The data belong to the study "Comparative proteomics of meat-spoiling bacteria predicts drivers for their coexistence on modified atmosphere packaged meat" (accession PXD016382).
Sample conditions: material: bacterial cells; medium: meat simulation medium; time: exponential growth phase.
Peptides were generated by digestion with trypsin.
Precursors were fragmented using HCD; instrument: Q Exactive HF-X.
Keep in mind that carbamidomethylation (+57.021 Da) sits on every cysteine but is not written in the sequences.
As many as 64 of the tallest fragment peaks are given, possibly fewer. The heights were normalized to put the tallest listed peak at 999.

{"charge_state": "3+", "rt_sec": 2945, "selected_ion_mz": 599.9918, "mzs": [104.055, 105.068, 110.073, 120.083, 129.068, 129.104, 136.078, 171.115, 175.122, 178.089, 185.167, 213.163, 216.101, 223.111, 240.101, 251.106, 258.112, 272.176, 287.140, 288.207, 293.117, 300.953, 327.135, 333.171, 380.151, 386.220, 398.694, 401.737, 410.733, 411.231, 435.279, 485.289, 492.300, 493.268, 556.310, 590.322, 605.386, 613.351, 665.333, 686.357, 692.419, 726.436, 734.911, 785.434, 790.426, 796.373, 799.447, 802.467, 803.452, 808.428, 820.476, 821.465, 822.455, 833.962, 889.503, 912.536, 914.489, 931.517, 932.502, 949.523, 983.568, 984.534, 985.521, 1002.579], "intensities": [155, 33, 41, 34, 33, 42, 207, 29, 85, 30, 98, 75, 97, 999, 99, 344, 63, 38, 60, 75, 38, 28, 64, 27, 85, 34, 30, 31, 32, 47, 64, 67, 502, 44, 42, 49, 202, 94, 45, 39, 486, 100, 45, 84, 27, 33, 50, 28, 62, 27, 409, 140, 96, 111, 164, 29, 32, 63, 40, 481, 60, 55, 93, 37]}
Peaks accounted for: 104.055 [Imm-M], 110.073 [Imm-H], 136.078 [Imm-Y], 175.122 [y1], 272.176 [y2], 386.220 [y3], 398.694 [b7++], 485.289 [y4], 556.310 [y14+++], 613.351 [y5], 726.436 [y6], 734.911 [y12++], 785.434 [y13++], 796.373 [b7], 833.962 [y14++], 889.503 [y7], 1002.579 [y8]
Proposed peptide: MPTTIDHIYIQVNPR
Chance of being right: 0.99
Molecular formula: C80H128N22O23S
Precursor error: +16.2 ppm
Share of listed intensity explained: 20%
From protein: ATP-dependent helicase (BTBSAS_10292, A0A1D2L254)
Position in protein: 206-220
Organism: Brochothrix thermosphacta
Measured neutral mass: 1796.954 Da
Residues whose order the peaks leave open: T4-H7
Another precursor seems to contribute: SYEQSIGFLR (2+, m/z 600.32): 251.106 [b2], 288.207 [y2], 380.151 [b3], 435.279 [y3], 492.300 [y4], 605.386 [y5], 692.419 [y6], 820.476 [y7], 949.523 [y8]